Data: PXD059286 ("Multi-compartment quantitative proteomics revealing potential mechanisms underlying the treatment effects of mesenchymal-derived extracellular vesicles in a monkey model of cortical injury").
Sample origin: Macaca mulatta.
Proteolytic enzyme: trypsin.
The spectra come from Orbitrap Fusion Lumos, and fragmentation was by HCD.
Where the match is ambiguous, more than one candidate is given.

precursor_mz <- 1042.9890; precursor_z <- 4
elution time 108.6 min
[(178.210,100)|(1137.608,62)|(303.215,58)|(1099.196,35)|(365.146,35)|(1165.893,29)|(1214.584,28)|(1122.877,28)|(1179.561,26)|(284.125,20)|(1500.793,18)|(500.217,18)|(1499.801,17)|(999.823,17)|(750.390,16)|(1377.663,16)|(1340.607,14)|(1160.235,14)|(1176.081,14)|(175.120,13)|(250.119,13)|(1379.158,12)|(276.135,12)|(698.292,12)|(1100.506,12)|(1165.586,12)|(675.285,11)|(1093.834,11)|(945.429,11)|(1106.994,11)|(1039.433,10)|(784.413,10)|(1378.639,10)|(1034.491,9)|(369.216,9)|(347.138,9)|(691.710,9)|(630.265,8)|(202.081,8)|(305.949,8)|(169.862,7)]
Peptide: YSNYFQAPSDYRYYPYQSFQTPQHPSFLFQDKR, high, 90%
PTMs: none; Chemical formula: C196H262N48O55; Calculated mass: 4167.9180 Da; Error: +2.1 ppm; Residues the ladder does not order: Y1-N3, P8-Y14, P15-T21, P22-H24, P25-D31
Fragment ions: 175.120 -> y1; 202.081 -> internal SN; 276.135 -> internal FQ; 303.215 -> y2; 347.138 -> b3-H2O; 365.146 -> b3; 675.285 -> b5; 750.390 -> y12++; 1099.196 -> y26+++; 1122.877 -> y27+++; 1137.608 -> y9; 1176.081 -> y19++; 1214.584 -> y29+++